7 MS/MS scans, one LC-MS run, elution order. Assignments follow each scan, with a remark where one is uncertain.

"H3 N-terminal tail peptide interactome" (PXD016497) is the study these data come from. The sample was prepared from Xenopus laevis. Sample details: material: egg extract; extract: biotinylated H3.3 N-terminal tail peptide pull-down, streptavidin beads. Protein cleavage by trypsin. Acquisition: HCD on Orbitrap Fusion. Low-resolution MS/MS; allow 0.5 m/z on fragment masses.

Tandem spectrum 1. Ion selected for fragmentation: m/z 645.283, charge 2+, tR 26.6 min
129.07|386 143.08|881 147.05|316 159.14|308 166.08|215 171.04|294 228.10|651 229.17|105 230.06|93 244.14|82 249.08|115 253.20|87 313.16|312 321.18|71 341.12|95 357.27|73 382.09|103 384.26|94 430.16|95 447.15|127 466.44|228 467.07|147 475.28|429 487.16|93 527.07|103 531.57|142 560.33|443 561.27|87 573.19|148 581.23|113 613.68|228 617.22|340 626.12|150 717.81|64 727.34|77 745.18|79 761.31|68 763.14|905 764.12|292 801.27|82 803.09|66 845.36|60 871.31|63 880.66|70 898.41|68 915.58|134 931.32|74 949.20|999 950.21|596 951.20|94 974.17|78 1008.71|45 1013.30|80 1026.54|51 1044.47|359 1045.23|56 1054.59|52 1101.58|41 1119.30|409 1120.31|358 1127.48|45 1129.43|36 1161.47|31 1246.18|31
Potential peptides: none found
Measured neutral mass: 1288.551 Da

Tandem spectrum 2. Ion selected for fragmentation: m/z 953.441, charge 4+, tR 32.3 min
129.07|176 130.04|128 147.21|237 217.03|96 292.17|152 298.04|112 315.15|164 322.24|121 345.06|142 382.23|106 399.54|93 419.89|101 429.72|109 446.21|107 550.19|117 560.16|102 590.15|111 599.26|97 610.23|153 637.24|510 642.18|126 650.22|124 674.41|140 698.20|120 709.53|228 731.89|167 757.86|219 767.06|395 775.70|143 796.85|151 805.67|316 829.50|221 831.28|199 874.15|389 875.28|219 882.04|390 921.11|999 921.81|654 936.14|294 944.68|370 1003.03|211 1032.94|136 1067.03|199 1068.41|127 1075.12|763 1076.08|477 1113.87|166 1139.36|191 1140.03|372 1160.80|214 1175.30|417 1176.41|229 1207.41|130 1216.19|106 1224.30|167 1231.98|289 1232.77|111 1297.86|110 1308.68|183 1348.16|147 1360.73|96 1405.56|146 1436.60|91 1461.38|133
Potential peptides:
1. KQGEESGSAQDTENAESEAVGEFHEEKTPAPPQPAK isolated at M+1 (confidence 90%)
Theoretical neutral mass: 3808.7300 Da; Share of listed intensity explained: 37%; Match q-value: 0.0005; Measured neutral mass: 3809.735 Da (M+1 peak)
Annotated peaks:
- 129.07: y(1)-H2O+ or b(2)++
- 147.21: y(1)+
- 315.15: y(3)+
- 637.24: y(6)+
- 642.18: b(6)-NH3+
- 674.41: b(13)++
- 698.20: b(7)-H2O+
- 767.06: b(15)++
- 805.67: y(8)+
- 831.28: b(16)++
- 874.15: b(9)+
- 875.28: b(9)+ M+1
- 882.04: y(16)++
- 1075.12: y(20)++
- 1140.03: y(21)++
- 1175.30: y(22)++
- 1231.98: y(23)++

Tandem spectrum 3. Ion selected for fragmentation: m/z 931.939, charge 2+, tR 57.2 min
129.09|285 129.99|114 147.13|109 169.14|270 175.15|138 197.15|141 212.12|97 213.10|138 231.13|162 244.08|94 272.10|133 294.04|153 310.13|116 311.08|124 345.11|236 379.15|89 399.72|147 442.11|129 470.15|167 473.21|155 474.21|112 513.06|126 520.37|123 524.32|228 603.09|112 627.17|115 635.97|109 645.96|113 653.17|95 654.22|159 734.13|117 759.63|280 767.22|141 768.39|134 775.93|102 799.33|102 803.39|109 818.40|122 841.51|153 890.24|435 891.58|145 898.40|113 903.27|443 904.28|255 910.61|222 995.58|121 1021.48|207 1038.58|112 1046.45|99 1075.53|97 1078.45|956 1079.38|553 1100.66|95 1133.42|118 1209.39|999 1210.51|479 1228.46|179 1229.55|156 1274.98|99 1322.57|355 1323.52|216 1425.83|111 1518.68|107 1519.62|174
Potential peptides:
1. TENPVLMGMSSQN(deam)GQLR (confidence 85%)
2. TENPVLMGMSSQ(deam)NGQLR (confidence 10%)
3. TENPVLMGMSSQNGQ(deam)LR (confidence 5%)
The site of the modification is ambiguous.
Theoretical neutral mass: 1861.8662 Da; Share of listed intensity explained: 48%; Measured neutral mass: 1861.863 Da
Annotated peaks for the first candidate:
- 175.15: y(1)+
- 213.10: b(2)-H2O+
- 231.13: b(2)+
- 345.11: b(3)+
- 442.11: b(4)+
- 473.21: y(4)+
- 524.32: b(5)-NH3+
- 654.22: b(6)+
- 767.22: b(7)-H2O+
- 803.39: y(7)+
- 890.24: y(8)+
- 1021.48: y(9)+
- 1078.45: y(10)+
- 1079.38: y(10)+ M+1
- 1209.39: y(11)+
- 1210.51: y(11)+ M+1
- 1322.57: y(12)+
- 1323.52: y(12)+ M+1
- 1518.68: y(14)+

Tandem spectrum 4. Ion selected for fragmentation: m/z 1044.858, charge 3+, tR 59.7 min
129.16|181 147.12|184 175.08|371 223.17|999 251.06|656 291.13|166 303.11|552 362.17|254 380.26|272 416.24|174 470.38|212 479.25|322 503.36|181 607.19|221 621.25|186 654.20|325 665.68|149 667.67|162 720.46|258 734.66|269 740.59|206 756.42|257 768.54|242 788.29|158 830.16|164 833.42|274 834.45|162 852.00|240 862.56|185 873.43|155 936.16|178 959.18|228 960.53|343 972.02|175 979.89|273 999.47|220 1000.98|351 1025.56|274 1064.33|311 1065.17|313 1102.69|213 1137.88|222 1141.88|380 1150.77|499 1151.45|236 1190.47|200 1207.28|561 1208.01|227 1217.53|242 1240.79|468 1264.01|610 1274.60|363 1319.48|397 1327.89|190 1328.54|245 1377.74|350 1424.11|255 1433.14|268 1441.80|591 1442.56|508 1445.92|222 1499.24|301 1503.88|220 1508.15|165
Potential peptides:
1. HIEVQILGDKYGNVVHLYERDC(triox)SIQR (confidence 85%)
Theoretical neutral mass: 3131.5458 Da; Share of listed intensity explained: 46%; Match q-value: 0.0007; Measured neutral mass: 3131.552 Da
Annotated peaks:
- 175.08: y(1)+
- 223.17: a(2)+
- 251.06: b(2)+
- 303.11: y(2)+
- 362.17: b(3)-H2O+
- 380.26: b(3)+
- 416.24: y(3)+
- 479.25: b(4)+
- 503.36: b(9)++ or y(4)+
- 607.19: b(5)+
- 654.20: y(5)+
- 665.68: y(10)++
- 720.46: b(6)+
- 734.66: b(13)++ or y(11)++
- 873.43: b(8)-NH3+
- 999.47: y(25)+++
- 1064.33: y(17)++
- 1150.77: y(19)++
- 1207.28: y(20)++
- 1217.53: y(9)+
- 1264.01: y(21)++
- 1327.89: y(22)++
- 1433.14: y(24)-NH3++ or y(24)-H2O++
- 1441.80: y(24)++

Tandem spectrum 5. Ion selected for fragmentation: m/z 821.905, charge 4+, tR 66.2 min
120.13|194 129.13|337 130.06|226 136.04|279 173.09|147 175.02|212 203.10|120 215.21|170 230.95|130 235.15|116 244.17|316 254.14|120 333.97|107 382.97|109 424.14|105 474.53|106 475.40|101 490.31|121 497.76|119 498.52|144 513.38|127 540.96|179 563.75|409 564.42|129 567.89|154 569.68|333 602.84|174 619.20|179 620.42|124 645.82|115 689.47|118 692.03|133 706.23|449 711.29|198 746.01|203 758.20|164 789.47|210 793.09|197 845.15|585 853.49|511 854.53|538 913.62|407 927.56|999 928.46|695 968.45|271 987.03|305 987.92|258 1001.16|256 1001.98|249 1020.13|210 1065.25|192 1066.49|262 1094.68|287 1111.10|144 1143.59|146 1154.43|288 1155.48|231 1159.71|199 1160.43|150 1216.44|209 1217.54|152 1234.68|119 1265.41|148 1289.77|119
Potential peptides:
1. RALSAQHQSRIEIESFFEGEDFSETLTR isolated at M+1 (confidence 99%)
Theoretical neutral mass: 3282.5905 Da; Share of listed intensity explained: 41%; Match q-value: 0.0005; Measured neutral mass: 3283.591 Da (M+1 peak)
Annotated peaks:
- 120.13: immonium F
- 129.13: a(1)+
- 175.02: y(1)+
- 382.97: b(7)++
- 490.31: y(4)+
- 569.68: b(15)+++
- 619.20: y(5)+
- 689.47: b(12)++
- 706.23: y(6)+
- 746.01: b(13)++
- 789.47: y(13)++
- 845.15: b(15)-H2O++
- 853.49: y(7)+
- 927.56: b(16)++
- 968.45: y(8)+
- 1001.16: b(17)++
- 1154.43: y(10)+
- 1155.48: y(10)+ M+1
- 1216.44: b(21)++
- 1265.41: y(11)-H2O+
- 1289.77: b(22)++

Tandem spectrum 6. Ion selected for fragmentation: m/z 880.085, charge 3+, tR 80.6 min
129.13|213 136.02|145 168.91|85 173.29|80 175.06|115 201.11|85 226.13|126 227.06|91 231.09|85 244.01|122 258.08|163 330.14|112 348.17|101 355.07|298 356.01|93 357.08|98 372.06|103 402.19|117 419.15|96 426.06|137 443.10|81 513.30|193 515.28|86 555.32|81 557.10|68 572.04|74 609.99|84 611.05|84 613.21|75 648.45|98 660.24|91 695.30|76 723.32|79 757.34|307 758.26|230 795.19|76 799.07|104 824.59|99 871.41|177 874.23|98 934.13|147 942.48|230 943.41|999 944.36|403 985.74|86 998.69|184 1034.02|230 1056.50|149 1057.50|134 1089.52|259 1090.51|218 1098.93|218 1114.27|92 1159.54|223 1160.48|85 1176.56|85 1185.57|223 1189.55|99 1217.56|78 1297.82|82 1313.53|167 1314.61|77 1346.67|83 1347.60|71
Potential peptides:
1. QN(deam)QAEAEEEYVEKFANPFPAAVR (confidence 90%)
Theoretical neutral mass: 2637.2347 Da; Share of listed intensity explained: 44%; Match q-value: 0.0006; Measured neutral mass: 2637.233 Da
Annotated peaks:
- 136.02: immonium Y
- 173.29: y(3)++
- 175.06: y(1)+
- 226.13: b(2)-H2O+
- 244.01: b(2)+
- 355.07: b(3)-NH3+
- 356.01: b(3)-NH3+ M+1
- 372.06: b(3)+
- 426.06: b(4)-NH3+
- 443.10: b(4)+
- 513.30: y(5)+
- 572.04: b(5)+
- 660.24: y(6)+
- 723.32: y(13)++
- 757.34: y(7)+
- 799.07: y(21)+++
- 871.41: y(8)+
- 874.23: parent-H2O+++
- 934.13: y(16)++
- 942.48: y(9)+
- 998.69: y(17)++
- 1034.02: y(18)++
- 1089.52: y(10)+
- 1090.51: y(10)+ M+1
- 1098.93: y(19)++
- 1217.56: y(11)+
- 1346.67: y(12)+
- 1347.60: y(12)+ M+1

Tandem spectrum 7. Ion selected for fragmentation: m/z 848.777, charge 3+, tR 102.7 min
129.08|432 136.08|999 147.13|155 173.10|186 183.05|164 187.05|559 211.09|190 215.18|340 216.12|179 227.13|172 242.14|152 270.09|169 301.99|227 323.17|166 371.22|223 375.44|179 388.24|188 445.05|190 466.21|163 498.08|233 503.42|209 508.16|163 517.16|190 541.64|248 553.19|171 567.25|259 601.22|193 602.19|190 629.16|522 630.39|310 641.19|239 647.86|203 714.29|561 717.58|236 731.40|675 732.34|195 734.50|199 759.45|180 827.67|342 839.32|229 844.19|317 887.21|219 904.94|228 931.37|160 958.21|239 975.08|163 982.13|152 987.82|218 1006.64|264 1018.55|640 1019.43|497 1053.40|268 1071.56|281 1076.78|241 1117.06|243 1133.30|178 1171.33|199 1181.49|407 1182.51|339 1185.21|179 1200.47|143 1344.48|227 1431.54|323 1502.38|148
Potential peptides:
1. TLDEGIPLTTASYYSSITLEQLK isolated at M+1 (confidence 99%)
Theoretical neutral mass: 2542.3054 Da; Share of listed intensity explained: 55%; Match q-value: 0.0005; Measured neutral mass: 2543.309 Da (M+1 peak)
Annotated peaks:
- 129.08: y(1)-H2O+
- 136.08: immonium Y
- 147.13: y(1)+
- 187.05: a(2)+
- 215.18: b(2)+
- 242.14: y(2)-H2O+
- 301.99: a(3)+
- 371.22: y(3)-NH3+
- 388.24: y(3)+
- 466.21: y(8)++
- 498.08: b(5)-H2O+
- 517.16: y(4)+
- 601.22: a(6)+
- 629.16: b(6)+
- 714.29: y(6)-NH3+
- 731.40: y(6)+
- 732.34: y(6)+ M+1
- 839.32: b(8)+
- 844.19: y(7)+
- 931.37: y(8)+
- 958.21: y(17)++
- 1018.55: y(9)+
- 1019.43: y(9)+ M+1
- 1181.49: y(10)+
- 1182.51: y(10)+ M+1
- 1344.48: y(11)+
- 1431.54: y(12)+